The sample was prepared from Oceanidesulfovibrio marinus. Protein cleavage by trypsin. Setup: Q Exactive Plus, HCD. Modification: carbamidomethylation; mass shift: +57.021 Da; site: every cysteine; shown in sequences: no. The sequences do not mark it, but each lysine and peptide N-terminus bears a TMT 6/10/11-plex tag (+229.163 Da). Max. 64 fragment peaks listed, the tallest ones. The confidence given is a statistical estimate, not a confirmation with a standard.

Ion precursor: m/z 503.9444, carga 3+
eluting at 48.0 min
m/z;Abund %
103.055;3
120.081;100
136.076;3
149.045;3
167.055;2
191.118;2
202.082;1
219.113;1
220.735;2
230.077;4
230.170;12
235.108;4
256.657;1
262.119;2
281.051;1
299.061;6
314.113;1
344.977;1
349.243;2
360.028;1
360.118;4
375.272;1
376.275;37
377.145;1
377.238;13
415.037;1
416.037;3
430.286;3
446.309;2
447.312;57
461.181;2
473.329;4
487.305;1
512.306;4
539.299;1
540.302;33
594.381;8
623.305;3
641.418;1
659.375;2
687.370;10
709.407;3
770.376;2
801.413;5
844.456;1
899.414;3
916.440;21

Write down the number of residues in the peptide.
Length: 8 residues.

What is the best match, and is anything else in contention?
FYFNDFAK (99%)

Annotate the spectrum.
120.081 = imm. F | 136.076 = imm. Y | 191.118 = internal FA-CO | 202.082 = internal ND-CO | 219.113 = internal FA | 230.077 = internal ND | 230.170 = whole tag | 262.119 = internal FN | 349.243 = a1 | 376.275 = y1 | 377.145 = internal FND | 377.238 = b1 | 430.286 = y2-NH3 | 447.312 = y2 | 512.306 = a2 | 540.302 = b2 | 594.381 = y3 | 659.375 = a3 | 687.370 = b3 | 709.407 = y4 | 801.413 = b4 | 899.414 = b5-NH3 | 916.440 = b5

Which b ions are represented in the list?
b1, b2, b3, b4 and b5.

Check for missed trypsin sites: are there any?
None present.

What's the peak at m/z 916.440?
The signal at m/z 916.440 is annotated b5: the first 5 residues (FYFND), charge 1+.

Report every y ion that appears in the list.
y1, y2, y3 and y4.